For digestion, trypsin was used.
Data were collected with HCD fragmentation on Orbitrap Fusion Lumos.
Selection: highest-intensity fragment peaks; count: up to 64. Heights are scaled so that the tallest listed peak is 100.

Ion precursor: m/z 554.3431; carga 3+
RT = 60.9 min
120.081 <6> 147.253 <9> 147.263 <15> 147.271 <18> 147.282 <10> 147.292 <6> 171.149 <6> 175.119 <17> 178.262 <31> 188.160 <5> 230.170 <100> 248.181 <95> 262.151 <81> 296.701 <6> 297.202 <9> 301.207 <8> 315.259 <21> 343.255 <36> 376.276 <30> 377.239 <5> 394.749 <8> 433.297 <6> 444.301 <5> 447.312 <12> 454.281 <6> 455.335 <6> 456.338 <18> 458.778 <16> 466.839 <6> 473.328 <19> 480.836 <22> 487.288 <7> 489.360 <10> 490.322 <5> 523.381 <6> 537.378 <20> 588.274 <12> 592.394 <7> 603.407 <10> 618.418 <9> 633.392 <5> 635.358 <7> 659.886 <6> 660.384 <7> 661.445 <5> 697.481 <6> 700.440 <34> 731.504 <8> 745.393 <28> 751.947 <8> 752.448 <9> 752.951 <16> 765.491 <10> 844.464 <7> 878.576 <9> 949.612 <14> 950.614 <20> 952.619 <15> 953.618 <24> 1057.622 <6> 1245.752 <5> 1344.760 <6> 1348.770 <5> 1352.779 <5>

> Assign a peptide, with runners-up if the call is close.
(tmt)-IIFK(tmt)LPNDSR
Match probability: 99%

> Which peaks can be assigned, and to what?
y1 at 175.119, y2 at 262.151, y5 at 588.274, y9²⁺ at 659.886, b1 at 343.255, b2 at 456.338, b3 at 603.407, b4²⁺ at 480.836, b5²⁺ at 537.378, b8²⁺ at 700.440, a1 at 315.259, int IFK(tmt) at 618.418, int IFK(tmt)L at 731.504, immonium F at 120.081, tag ion at 230.170, y9²⁺ iso1 at 660.384

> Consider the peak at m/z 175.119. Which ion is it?
Identity of m/z 175.119: y1 - the last residue (R), charge 1+.

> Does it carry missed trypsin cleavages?
The number of missed sites is 1: after K4.

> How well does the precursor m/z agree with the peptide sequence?
Theory gives m/z 554.3432; the error is then -0.2 ppm.